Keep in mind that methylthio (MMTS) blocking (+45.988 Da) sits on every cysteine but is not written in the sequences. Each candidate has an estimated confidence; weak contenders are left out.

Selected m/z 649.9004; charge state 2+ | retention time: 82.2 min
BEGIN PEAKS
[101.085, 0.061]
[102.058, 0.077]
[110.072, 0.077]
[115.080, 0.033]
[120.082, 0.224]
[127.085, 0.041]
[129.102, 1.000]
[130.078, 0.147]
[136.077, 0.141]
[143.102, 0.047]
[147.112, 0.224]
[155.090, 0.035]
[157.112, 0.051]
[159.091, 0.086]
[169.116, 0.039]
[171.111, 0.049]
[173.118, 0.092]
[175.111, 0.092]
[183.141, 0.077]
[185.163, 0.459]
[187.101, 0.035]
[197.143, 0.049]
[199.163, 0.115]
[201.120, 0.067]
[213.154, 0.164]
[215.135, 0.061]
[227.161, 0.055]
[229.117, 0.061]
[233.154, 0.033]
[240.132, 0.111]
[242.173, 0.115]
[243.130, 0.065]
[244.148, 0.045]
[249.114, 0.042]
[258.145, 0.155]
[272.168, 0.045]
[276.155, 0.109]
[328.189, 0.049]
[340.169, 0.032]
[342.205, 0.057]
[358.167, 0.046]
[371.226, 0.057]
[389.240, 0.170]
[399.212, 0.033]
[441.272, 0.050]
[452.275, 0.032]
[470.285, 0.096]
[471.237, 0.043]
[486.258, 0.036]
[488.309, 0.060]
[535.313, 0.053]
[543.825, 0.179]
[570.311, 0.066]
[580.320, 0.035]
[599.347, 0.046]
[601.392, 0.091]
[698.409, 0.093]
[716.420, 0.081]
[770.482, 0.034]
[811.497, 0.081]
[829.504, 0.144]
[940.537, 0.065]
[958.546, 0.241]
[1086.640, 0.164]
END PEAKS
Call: VLKELDLVLEK (99%)
Elemental formula: C60H107N13O18
Intensity explained: 56%
Measured neutral mass: 1297.786 Da
Stretches of unproven order: V1-L2
Peaks accounted for:
BEGIN PEAKS
[101.085, 0.061] (n/a)
[102.058, 0.077] (n/a)
[110.072, 0.077] (n/a)
[115.080, 0.033] (n/a)
[120.082, 0.224] (n/a)
[127.085, 0.041] (n/a)
[129.102, 1.000] (y1-H2O)
[130.078, 0.147] (n/a)
[136.077, 0.141] (n/a)
[143.102, 0.047] (n/a)
[147.112, 0.224] (y1)
[155.090, 0.035] (n/a)
[157.112, 0.051] (n/a)
[159.091, 0.086] (n/a)
[169.116, 0.039] (n/a)
[171.111, 0.049] (n/a)
[173.118, 0.092] (n/a)
[175.111, 0.092] (n/a)
[183.141, 0.077] (n/a)
[185.163, 0.459] (a2)
[187.101, 0.035] (n/a)
[197.143, 0.049] (n/a)
[199.163, 0.115] (n/a)
[201.120, 0.067] (n/a)
[213.154, 0.164] (n/a)
[215.135, 0.061] (n/a)
[227.161, 0.055] (n/a)
[229.117, 0.061] (n/a)
[233.154, 0.033] (n/a)
[240.132, 0.111] (n/a)
[242.173, 0.115] (n/a)
[243.130, 0.065] (n/a)
[244.148, 0.045] (n/a)
[249.114, 0.042] (n/a)
[258.145, 0.155] (y2-H2O)
[272.168, 0.045] (n/a)
[276.155, 0.109] (y2)
[328.189, 0.049] (internal DLV)
[340.169, 0.032] (n/a)
[342.205, 0.057] (internal LDL)
[358.167, 0.046] (n/a)
[371.226, 0.057] (y3-H2O)
[389.240, 0.170] (y3)
[399.212, 0.033] (n/a)
[441.272, 0.050] (internal LDLV)
[452.275, 0.032] (n/a)
[470.285, 0.096] (n/a)
[471.237, 0.043] (n/a)
[486.258, 0.036] (internal KELD)
[488.309, 0.060] (y4)
[535.313, 0.053] (y9-NH3++)
[543.825, 0.179] (y9++)
[570.311, 0.066] (n/a)
[580.320, 0.035] (n/a)
[599.347, 0.046] (n/a)
[601.392, 0.091] (y5)
[698.409, 0.093] (b6)
[716.420, 0.081] (y6)
[770.482, 0.034] (n/a)
[811.497, 0.081] (b7)
[829.504, 0.144] (y7)
[940.537, 0.065] (y8-H2O)
[958.546, 0.241] (y8)
[1086.640, 0.164] (y9)
END PEAKS

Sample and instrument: Organism(s): Solanum tuberosum. The proteins had been digested by trypsin. What were the spectra measured on? Q Exactive.